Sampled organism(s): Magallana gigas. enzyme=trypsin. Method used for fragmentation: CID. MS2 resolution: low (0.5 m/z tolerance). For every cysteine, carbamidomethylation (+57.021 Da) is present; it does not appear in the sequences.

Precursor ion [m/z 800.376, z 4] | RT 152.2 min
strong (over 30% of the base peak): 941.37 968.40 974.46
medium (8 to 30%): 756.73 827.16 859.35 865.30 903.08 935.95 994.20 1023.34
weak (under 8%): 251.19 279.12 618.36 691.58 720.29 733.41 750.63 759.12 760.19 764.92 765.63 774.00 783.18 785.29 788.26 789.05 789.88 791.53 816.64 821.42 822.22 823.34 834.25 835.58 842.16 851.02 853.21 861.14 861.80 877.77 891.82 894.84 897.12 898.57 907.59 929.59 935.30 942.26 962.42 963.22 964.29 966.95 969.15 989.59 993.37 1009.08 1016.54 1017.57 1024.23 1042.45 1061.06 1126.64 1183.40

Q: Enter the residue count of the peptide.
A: The peptide is 27 residues long.

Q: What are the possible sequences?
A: MFVDLNPDPDKIIYSHFTCATDTDNIR - firm, 99%

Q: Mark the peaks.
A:
618.36 → y5+
733.41 → y6+
834.25 → y7+
851.02 → y14++
907.59 → y15++
756.73 → y19+++
827.16 → y21+++
865.30 → y22+++
903.08 → y23+++
941.37 → y24+++
974.46 → y25+++
1023.34 → y26+++
279.12 → b2+
720.29 → b6+
859.35 → y22-H2O+++
968.40 → y25-H2O+++
251.19 → a2+

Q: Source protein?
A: Guanine nucleotide-binding protein subunit alpha (CGI_10011708, K1QAV0), residues 306 to 332.

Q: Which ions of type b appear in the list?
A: b2 and b6.

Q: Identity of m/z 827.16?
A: The peak at m/z 827.16 is y21+++: the last 21 residues (PDPDKIIYSHFTCATDTDNIR), charge 3+.